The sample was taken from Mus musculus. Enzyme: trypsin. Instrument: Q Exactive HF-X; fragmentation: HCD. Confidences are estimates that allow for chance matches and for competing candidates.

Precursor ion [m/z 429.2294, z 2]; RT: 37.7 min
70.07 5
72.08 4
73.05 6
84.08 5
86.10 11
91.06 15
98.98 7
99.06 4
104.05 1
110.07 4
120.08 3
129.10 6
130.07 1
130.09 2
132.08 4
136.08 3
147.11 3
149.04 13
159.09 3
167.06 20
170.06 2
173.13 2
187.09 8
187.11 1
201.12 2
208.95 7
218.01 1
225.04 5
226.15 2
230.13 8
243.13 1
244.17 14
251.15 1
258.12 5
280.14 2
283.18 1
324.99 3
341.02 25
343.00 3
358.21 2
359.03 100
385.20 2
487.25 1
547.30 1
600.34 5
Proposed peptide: AWLENPK
Confidence: 85%
Other candidates: none found
Formula: C40H60N10O11; Error: -0.1 ppm; Bonds covered: 5 of 6; Source protein: 2-oxoglutarate dehydrogenase complex component E1 (Ogdh, Q60597)
Assignments: imm P 70.07, imm K-17 84.08, imm L/I 86.10, y1-18 129.10, y1-17 130.09, y1 147.11, imm W 159.09, y2-18 226.15, a2 230.13, y2 244.17, b2 258.12, y3 358.21, y6-17(2+) 385.20, y4 487.25, y5 600.34